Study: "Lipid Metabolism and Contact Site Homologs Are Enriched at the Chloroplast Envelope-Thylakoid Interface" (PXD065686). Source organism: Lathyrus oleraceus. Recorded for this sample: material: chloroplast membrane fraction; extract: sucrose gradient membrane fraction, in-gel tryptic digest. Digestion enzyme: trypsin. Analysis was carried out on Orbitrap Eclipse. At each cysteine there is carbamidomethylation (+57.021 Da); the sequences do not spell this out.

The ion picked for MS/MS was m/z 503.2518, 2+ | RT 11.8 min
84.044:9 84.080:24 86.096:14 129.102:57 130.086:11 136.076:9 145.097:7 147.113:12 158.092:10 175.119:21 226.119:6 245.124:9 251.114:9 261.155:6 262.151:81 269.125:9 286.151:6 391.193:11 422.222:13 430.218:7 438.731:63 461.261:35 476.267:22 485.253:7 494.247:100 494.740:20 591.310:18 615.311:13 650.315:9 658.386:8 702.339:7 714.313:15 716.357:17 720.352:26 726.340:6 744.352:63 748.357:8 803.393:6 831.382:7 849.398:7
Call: ERESLESR
How sure: confident
Alternative assignments: none
Molecular formula: C39H68N14O17
Theoretical neutral mass: 1004.4887 Da
Precursor error: +0.4 ppm
Share of listed intensity explained: 66%
Bond coverage: 6 of 7
Organism: Pisum sativum
Measured neutral mass: 1004.489 Da
Residues whose order the peaks leave open: S4-L5
Ions assigned:
84.044 9 E-18 immonium
84.080 24 ?
86.096 14 L/I immonium
129.102 57 ?
130.086 11 ?
136.076 9 ?
145.097 7 ?
147.113 12 ?
158.092 10 y1-17
175.119 21 y1
226.119 6 ?
245.124 9 y2-17
251.114 9 ?
261.155 6 ?
262.151 81 y2
269.125 9 b2-17
286.151 6 b2
391.193 11 y3
422.222 13 ?
430.218 7 y7-17^2
438.731 63 y7^2
461.261 35 ?
476.267 22 ?
485.253 7 ?
494.247 100 parent-18^2
494.740 20 parent-17^2
591.310 18 y5
615.311 13 b5
650.315 9 ?
658.386 8 ?
702.339 7 y6-18
714.313 15 ?
716.357 17 a6
720.352 26 y6
726.340 6 b6-18
744.352 63 b6
748.357 8 ?
803.393 6 a7
831.382 7 b7
849.398 7 ?